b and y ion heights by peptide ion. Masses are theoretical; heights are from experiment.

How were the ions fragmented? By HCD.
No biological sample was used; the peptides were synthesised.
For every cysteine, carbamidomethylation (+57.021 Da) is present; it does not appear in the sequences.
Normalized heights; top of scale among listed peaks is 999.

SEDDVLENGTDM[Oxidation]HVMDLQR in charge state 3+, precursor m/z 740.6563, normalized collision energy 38
  175.119	396 y1
  217.082	999 b2
  303.178	145 y2
  332.109	380 b3
  416.262	843 y3
  447.136	580 b4
  449.732	79 y7^2+
  523.250	171 y8^2+
  531.289	255 y4
  546.204	98 b5
  631.287	77 y10^2+
  659.798	101 y11^2+
  662.329	333 y5
  716.819	96 y12^2+
  761.397	252 y6
  781.340	49 y13^2+
  837.882	69 y14^2+
  898.456	180 y7
  1045.492	111 y8
  1160.519	70 y9
  1318.588	25 y11

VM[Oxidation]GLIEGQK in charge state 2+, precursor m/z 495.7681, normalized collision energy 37
  147.113	392 y1
  247.111	377 b2
  275.171	133 y2
  287.663	21 y5^2+
  304.133	320 b3
  332.193	999 y3
  344.205	7 y6^2+
  417.217	68 b4
  446.234	34 y8^2+
  461.235	739 y4
  530.301	20 b5
  574.320	629 y5
  687.404	140 y6
  744.425	885 y7
  891.460	145 y8

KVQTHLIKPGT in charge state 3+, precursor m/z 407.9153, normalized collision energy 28
  120.066	30 y1
  177.087	3 y2
  228.171	7 b2
  258.163	1 y5^2+
  274.140	219 y3
  297.672	69 b5^2+
  314.705	29 y6^2+
  354.214	23 b6^2+
  356.229	5 b3
  383.235	77 y7^2+
  402.235	999 y4
  410.756	7 b7^2+
  433.758	53 y8^2+
  457.277	13 b4
  474.803	4 b8^2+
  497.788	65 y9^2+
  515.319	115 y5
  523.329	2 b9^2+
  547.322	261 y10^2+
  551.840	7 b10^2+
  594.336	65 b5
  628.403	69 y6
  707.420	7 b6
  765.462	15 y7
  820.504	15 b7
  866.509	15 y8
  948.599	1 b8

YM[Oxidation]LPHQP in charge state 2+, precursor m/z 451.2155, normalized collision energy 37
  116.071	999 y1
  244.129	191 y2
  311.106	976 b2
  329.655	45 b5^2+
  381.188	673 y3
  424.190	197 b3
  478.241	563 y4
  591.325	115 y5
  658.302	138 b5
  738.360	89 y6

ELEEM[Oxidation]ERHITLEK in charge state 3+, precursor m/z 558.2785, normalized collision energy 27
  147.113	162 y1
  243.134	96 b2
  276.155	33 y2
  370.719	17 y6^2+
  372.177	13 b3
  389.239	15 y3
  448.769	90 y7^2+
  490.287	123 y4
  513.291	59 y8^2+
  535.732	21 b8^2+
  586.808	146 y9^2+
  592.274	13 b9^2+
  603.371	64 y5
  642.798	72 b10^2+
  651.330	347 y10^2+
  699.340	25 b11^2+
  715.851	999 y11^2+
  740.430	35 y6
  763.861	156 b12^2+
  772.393	118 y12^2+
  1284.589	8 b10

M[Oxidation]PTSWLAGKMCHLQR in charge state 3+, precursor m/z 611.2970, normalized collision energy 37
  175.119	999 y1
  245.095	96 b2
  303.178	100 y2
  416.262	145 y3
  422.699	97 y6^2+
  486.747	108 y7^2+
  515.258	355 y8^2+
  550.776	581 y9^2+
  553.320	376 y4
  607.318	299 y10^2+
  700.358	89 y11^2+
  713.351	686 y5
  842.924	95 y14^2+
  844.392	683 y6
  1029.508	164 y8
  1100.545	507 y9